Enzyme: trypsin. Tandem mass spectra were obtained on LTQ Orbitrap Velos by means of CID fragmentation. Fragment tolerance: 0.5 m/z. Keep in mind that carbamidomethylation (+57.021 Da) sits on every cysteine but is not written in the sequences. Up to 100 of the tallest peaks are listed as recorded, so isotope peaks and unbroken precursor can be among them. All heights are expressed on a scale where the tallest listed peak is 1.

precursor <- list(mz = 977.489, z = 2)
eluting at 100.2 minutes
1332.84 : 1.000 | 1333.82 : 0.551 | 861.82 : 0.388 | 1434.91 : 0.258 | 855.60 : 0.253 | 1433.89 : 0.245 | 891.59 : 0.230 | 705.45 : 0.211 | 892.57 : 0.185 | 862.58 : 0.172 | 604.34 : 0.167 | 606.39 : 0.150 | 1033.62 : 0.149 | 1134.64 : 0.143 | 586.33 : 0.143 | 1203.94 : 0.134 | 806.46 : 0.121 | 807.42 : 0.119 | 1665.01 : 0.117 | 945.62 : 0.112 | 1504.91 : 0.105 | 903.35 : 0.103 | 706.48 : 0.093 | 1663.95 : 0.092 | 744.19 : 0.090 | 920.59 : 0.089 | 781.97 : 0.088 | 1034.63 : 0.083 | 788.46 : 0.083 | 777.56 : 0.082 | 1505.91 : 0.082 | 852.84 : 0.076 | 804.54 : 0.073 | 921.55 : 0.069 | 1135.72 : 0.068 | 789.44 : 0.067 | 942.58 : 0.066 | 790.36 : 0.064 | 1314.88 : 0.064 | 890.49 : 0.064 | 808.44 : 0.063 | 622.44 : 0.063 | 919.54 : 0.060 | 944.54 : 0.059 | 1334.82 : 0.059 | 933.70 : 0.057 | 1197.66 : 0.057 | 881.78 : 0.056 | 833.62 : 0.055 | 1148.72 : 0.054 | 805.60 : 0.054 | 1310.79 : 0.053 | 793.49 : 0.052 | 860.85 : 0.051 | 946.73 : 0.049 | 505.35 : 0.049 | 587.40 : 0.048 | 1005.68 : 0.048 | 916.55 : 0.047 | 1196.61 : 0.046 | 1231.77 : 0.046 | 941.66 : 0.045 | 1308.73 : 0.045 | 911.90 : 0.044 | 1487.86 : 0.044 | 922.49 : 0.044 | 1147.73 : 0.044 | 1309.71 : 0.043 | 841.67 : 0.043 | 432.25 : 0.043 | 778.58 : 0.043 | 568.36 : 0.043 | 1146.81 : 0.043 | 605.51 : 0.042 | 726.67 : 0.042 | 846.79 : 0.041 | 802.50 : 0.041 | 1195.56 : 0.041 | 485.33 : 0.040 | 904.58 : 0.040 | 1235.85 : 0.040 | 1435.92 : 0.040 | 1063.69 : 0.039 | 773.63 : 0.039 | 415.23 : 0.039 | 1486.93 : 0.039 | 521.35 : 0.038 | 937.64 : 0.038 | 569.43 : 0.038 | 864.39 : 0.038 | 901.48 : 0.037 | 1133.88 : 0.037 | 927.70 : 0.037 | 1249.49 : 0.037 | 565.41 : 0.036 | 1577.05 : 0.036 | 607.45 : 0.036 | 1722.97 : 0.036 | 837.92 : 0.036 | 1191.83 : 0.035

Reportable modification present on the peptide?
None to report.

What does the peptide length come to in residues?
It has 20 residues.

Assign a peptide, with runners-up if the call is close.
SSGFAATPTTAASVVTGSWR - 0.99

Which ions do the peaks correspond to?
1332.84 = y13, 1333.82 = y13 isotope, 861.82 = y17²⁺, 1434.91 = y14 isotope, 1433.89 = y14, 891.59 = y8, 705.45 = y6, 604.34 = b7-H2O, 606.39 = y5, 1033.62 = y10, 1134.64 = y11, 945.62 = y9-NH3, 1504.91 = y15, 706.48 = y6 isotope, 744.19 = y15-H2O²⁺, 1034.63 = y10 isotope, 788.46 = y16²⁺, 1505.91 = y15 isotope, 804.54 = y7, 921.55 = b10, 1135.72 = y11 isotope, 622.44 = b7, 944.54 = y9-H2O, 946.73 = y9-NH3 isotope, 505.35 = y4, 1231.77 = b14-H2O, 1487.86 = y15-NH3, 922.49 = b10 isotope, 432.25 = b5-H2O, 605.51 = b7-H2O isotope, 802.50 = b9-H2O, 1235.85 = y12, 1063.69 = b12, 1486.93 = y15-H2O, 521.35 = b6, 607.45 = y5 isotope, 1722.97 = y17

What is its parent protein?
N-acyl-aliphatic-L-amino acid amidohydrolase (F20D10.340, Q9SZM2), residues 630 to 649 (other genes whose proteins hold it: 3).

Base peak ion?
m/z 1332.84 represents y13, namely the last 13 residues (PTTAASVVTGSWR), charge 1+.

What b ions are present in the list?
b6, b7, b10 and b12.